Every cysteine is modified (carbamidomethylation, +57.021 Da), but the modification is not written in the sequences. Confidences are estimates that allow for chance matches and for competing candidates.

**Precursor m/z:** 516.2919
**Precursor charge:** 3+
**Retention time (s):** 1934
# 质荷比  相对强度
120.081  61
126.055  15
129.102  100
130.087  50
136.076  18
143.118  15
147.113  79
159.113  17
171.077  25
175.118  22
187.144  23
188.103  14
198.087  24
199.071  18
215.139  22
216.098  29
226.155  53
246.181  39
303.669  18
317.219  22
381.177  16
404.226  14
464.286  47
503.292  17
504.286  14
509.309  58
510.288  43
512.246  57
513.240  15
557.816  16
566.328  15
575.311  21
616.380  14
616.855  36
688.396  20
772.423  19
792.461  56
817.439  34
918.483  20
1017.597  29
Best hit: QSVTNPKNTLFAVK
Chance of being right: 0.99
Runners-up: none close
Mods: none; Elemental formula: C69H115N19O21; Mass error: +1.5 ppm; Precursor neutral mass: 1545.854 Da
Ions assigned:
immonium F: 120.081
y1-H2O: 129.102
y1-NH3: 130.087
y1: 147.113
y3^2+: 159.113
int TL-CO: 187.144
a2: 188.103
b2-H2O: 198.087
b2-NH3: 199.071
int TL: 215.139
b2: 216.098
int PK: 226.155
y2: 246.181
y3: 317.219
y4: 464.286
y9^2+: 509.309
precursor-H2O^3+: 510.288
b5-H2O: 512.246
y10-NH3^2+: 557.816
y10^2+: 566.328
y11^2+: 616.855
y7: 792.461

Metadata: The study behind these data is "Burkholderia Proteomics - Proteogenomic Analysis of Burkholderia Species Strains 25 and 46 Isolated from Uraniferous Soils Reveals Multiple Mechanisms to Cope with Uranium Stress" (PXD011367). Species of origin: Burkholderia sp. H5.7(2011). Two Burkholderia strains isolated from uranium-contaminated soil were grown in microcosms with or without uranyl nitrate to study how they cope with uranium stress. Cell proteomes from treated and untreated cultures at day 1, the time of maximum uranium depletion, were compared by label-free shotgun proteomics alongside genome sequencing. Recorded for this sample: strain: SRS-46; genome: SAMN08567954; material: cells; treatment: uranyl nitrate; dose: 1000 µM uranium; time: 1 day; medium: 4 M medium with 0.04% yeast extract. Digest: trypsin. The peptides were measured on Q Exactive.